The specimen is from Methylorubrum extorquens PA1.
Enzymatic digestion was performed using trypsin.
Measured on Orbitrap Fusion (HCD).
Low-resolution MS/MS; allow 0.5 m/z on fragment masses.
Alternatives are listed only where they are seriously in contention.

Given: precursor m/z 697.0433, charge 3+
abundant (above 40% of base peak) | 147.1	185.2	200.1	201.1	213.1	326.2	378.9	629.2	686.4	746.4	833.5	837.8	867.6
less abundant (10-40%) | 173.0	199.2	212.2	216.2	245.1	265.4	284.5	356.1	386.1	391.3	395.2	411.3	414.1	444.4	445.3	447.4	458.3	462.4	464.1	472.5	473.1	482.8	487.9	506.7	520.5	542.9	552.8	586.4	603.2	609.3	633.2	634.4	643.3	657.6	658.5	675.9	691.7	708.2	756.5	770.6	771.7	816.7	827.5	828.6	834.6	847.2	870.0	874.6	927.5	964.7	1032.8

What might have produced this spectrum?
VLLIEDDSATAQSIELMLK - 99%

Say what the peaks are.
y1: 147.1
a2: 185.2
b2: 213.1
b3: 326.2
y3: 391.3
a4: 411.3
b10-H2O^2+: 520.5
y11^2+: 603.2
b12^2+: 629.2
y5: 633.2
y6: 746.4
y7: 833.5
y7 isotope: 834.6

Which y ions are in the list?
y1, y3, y5, y6, y7 and y11.

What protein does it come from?
Cell cycle response regulator CtrA (ctrA, A0A2N9AXC6), residues 7 to 25; number of other genes with the same peptide: 1.